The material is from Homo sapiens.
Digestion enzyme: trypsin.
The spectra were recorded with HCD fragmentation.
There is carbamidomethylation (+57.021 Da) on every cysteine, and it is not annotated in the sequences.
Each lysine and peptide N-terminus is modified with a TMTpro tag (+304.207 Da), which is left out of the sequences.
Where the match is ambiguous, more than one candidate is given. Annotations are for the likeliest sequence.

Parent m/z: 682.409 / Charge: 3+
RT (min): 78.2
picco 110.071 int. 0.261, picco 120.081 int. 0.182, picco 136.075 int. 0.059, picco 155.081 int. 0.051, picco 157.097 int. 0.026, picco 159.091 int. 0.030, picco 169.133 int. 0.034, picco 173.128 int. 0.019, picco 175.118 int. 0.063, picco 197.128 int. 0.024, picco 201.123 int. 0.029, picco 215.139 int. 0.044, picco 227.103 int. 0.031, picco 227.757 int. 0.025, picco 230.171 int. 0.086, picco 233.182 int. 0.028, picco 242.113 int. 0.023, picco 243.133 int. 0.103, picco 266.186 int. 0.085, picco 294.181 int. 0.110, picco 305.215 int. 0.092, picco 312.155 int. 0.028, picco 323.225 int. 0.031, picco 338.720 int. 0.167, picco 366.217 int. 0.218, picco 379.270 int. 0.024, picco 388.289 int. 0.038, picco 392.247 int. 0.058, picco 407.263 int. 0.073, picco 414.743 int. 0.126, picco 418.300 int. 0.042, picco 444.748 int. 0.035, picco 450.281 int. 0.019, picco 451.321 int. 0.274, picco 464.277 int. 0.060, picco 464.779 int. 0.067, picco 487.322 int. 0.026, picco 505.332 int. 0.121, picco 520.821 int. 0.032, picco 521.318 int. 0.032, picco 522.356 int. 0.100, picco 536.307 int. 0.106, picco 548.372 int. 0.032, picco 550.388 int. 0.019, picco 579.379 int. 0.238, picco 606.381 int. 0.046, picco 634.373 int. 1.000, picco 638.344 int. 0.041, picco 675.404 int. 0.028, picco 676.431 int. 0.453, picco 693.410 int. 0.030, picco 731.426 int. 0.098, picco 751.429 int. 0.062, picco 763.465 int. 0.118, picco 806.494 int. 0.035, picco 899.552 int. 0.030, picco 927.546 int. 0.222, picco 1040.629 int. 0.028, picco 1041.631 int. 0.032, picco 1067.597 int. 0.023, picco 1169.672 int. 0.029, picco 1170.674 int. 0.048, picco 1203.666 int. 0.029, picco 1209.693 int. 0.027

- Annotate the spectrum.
  * 155.081 = internal PG
* 169.133 = internal PV-CO
* 173.128 = internal LS-CO
* 197.128 = internal PV
* 201.123 = internal LS
* 215.139 = internal LE-CO
* 227.103 = internal EP
* 242.113 = internal SPG
* 243.133 = internal LE
* 294.181 = internal PPV
* 305.215 = cleaved tag
* 338.720 = y4++
* 392.247 = b1+
* 407.263 = internal PPVL
* 451.321 = y1+
* 487.322 = b2-H2O+
* 505.332 = b2+
* 522.356 = y2+
* 536.307 = internal PPVLE
* 579.379 = y3+
* 606.381 = a3+
* 634.373 = b3+
* 676.431 = y4+
* 731.426 = b4+
* 763.465 = y5+
* 899.552 = a6+
* 927.546 = b6+
* 1040.629 = b7+
* 1041.631 = b7+ 13C
* 1169.672 = b8+

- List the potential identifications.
  SLEPPVLELSPGAK
Assignment confidence: 99%

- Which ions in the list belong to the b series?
  b1, b2, b3, b4, b6, b7 and b8.

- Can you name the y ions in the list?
  y1, y2, y3, y4 and y5.

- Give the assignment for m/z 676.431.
  You are looking at y4+ at m/z 676.431, which corresponds to the last 4 residues (PGAK), charge 1+.